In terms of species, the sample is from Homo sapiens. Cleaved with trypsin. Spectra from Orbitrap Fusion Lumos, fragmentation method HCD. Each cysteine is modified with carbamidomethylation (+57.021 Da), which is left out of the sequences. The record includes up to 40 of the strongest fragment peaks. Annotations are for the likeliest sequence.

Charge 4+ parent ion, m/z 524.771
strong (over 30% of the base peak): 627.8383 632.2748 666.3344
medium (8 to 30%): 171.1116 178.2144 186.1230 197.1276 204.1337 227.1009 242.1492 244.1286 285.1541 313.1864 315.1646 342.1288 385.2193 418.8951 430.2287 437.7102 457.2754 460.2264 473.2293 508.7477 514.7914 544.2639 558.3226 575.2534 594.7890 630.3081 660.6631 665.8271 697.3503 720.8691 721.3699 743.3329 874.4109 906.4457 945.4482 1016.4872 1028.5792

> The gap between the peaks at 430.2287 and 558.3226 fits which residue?
Between the peaks lies a gap of 128.0939, matching lysine (K), for which the residue mass is 128.0950.

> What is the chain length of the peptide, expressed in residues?
Peptide length = 18 residues.

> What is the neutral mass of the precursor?
Take the m/z, subtract 1.00728, multiply what remains by 4, and you get 2095.055 Da.

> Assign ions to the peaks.
m/z 204.1337: y2
m/z 430.2287: y4
m/z 558.3226: y5
m/z 457.2754: y7++
m/z 1028.5792: y8
m/z 514.7914: y8++
m/z 627.8383: y10++
m/z 418.8951: y10+++
m/z 720.8691: y12++
m/z 906.4457: y15++
m/z 666.3344: y17+++
m/z 186.1230: y2-H2O
m/z 315.1646: y3-H2O
m/z 342.1288: internal PED
m/z 697.3503: internal PEDLK[GG]
m/z 721.3699: y12++ isotope

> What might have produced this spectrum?
1) VGKNEQGEPEDLK[GG]KPEGK (prob. 98%)

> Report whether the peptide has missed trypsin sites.
1, namely after K3.

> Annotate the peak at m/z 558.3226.
The m/z 558.3226 peak is y5, meaning the last 5 residues (KPEGK), charge 1+.